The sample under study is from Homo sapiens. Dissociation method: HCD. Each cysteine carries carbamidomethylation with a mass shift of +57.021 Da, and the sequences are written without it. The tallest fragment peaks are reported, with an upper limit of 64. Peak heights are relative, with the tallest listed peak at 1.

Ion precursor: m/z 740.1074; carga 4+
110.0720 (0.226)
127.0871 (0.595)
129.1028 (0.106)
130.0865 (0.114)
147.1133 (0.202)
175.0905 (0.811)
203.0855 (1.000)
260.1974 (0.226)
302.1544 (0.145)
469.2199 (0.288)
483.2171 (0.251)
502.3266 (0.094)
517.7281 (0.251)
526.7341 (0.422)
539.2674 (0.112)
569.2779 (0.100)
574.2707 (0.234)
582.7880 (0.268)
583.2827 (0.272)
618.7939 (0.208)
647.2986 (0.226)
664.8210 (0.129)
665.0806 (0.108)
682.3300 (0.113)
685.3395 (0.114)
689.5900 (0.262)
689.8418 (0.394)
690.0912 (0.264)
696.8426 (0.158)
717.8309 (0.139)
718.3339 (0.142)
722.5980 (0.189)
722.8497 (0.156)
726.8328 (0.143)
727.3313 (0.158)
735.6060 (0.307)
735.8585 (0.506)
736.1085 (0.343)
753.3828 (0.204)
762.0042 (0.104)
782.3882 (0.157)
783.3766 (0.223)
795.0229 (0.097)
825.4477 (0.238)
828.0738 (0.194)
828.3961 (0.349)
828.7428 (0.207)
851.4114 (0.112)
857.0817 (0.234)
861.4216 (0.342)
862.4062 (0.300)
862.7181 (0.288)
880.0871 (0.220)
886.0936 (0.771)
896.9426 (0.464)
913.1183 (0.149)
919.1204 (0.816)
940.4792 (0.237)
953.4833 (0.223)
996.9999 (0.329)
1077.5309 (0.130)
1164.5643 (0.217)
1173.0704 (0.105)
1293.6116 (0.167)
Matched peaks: Imm-H = 110.0720 | y1-H2O+ = 129.1028 | y1-NH3+ = 130.0865 | y1+ = 147.1133 | a2+ = 175.0905 | b2+ = 203.0855 | y2+ = 260.1974 | b3+ = 302.1544 | b10++ = 483.2171 | y4+ = 502.3266 | b11-H2O++ = 517.7281 | b11++ = 526.7341 | y9++ = 539.2674 | b12-H2O++ = 574.2707 | y10++ = 582.7880 | b12++ = 583.2827 | b13++ = 618.7939 | y25++++ = 664.8210 | y26++++ = 689.5900 | y26++++ isotope = 689.8418 | y26++++ 2nd isotope = 690.0912 | y12++ = 696.8426 | b15-H2O++ = 717.8309 | b15-H2O++ isotope = 718.3339 | b15++ = 726.8328 | b15++ isotope = 727.3313 | precursor-H2O++++ = 735.6060 | precursor-NH3++++ = 735.8585 | precursor-NH3++++ isotope = 736.1085 | y13++ = 753.3828 | y22+++ = 782.3882 | b16++ = 783.3766 | y7+ = 825.4477 | y23+++ = 828.0738 | y24+++ = 857.0817 | y15++ = 861.4216 | y25+++ = 886.0936 | y16++ = 896.9426 | y26+++ = 919.1204 | y8+ = 940.4792 | y17++ = 953.4833 | y18++ = 996.9999 | y9+ = 1077.5309 | y10+ = 1164.5643 | y22++ = 1173.0704 | y11+ = 1293.6116
Rank 1: AMVSSHSAGHSLASELVESHDGHEEIIK 99%
Elemental formula: C124H197N37O45S; Cleavages seen: 19 of 27; Protein: Tuftelin (TUFT1, Q9NNX1); Position in protein: 52-79; Protein's organism: Homo sapiens; Observed mass: 2956.400 Da; Order not shown by the fragments: A1-M2, S7-H10, S14-E15, G22-E24, E25-I26